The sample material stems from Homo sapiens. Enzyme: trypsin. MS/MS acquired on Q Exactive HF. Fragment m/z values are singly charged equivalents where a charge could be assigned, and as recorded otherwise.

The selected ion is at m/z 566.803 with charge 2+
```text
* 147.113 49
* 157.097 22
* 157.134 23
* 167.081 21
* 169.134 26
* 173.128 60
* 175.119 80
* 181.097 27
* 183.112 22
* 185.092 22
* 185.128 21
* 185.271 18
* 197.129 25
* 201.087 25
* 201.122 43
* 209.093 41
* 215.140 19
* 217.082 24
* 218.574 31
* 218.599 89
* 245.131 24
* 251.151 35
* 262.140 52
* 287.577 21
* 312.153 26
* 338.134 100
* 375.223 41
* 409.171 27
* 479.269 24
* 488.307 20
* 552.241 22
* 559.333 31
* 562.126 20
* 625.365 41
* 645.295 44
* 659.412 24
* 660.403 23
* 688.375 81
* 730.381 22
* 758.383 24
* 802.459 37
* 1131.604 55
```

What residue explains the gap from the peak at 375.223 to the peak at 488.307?
The two peaks differ by 113.084; this matches leucine or isoleucine (L/I), residue mass 113.084.

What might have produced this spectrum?
(-17.03)-QPEAVHLLDK
Match probability: 0.99

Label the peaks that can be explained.
147.113: y1 | 181.097: a2 | 209.093: b2 | 262.140: y2 | 338.134: b3 | 375.223: y3 | 409.171: b4 | 488.307: y4 | 625.365: y5 | 645.295: b6 | 758.383: b7

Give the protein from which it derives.
Nuclear pore complex protein Nup205 (NUP205, Q92621), residues 32 to 41.

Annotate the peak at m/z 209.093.
Peak m/z 209.093 -> b2: the first 2 residues (QP), charge 1+.